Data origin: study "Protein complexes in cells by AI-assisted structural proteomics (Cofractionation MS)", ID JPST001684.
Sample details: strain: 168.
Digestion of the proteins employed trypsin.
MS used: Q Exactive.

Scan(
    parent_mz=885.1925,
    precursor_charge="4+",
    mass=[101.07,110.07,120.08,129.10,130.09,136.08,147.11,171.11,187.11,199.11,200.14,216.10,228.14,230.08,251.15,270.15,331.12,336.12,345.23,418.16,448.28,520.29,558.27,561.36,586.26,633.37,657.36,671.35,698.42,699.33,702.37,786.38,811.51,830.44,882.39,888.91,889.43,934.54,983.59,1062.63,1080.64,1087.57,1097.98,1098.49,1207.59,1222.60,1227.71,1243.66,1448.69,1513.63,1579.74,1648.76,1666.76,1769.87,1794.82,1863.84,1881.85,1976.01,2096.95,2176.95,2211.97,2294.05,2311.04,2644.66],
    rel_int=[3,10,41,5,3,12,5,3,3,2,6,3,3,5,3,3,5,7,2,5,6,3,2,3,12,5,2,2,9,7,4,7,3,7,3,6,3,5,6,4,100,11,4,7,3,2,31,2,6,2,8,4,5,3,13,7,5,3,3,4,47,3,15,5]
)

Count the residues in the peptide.
Residue count: 32.

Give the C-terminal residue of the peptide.
Residue: lysine (K).

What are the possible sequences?
GDYIHLSPNTHVNMSQSTNDVFPTAIHISTLK (prob. 99%)

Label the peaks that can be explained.
* 1080.64 = y10
* 2211.97 = b20
* 120.08 = Imm-F
* 1227.71 = y11
* 2311.04 = b21
* 1794.82 = b16
* 136.08 = Imm-Y
* 586.26 = b5
* 110.07 = Imm-H
* 698.42 = y6
* 1579.74 = b14
* 786.38 = b7
* 1863.84 = b17-H2O
* 336.12 = b3
* 1098.49 = b20-NH3^2 isotope
* 1448.69 = b13
* 888.91 = b16-H2O^2
* 983.59 = y9
* 448.28 = y4
* 147.11 = y1
* 1666.76 = b15
* 418.16 = int. STND
* 1881.85 = b17
* 633.37 = int. PTAIHI
* 230.08 = int. ND
* 331.12 = int. TND
* 129.10 = y1-H2O
* 1097.98 = b20-NH3^2
* 1648.76 = b15-H2O
* 1062.63 = y10-H2O
* 811.51 = y7
* 130.09 = y1-NH3
* 270.15 = int. PTA
* 251.15 = int. IH
* 216.10 = int. NT
* 520.29 = int. PTAIH
* 561.36 = y5
* 2096.95 = b19
* 101.07 = Imm-Q
* 171.11 = int. PT-CO
* 199.11 = int. PT
* 558.27 = a5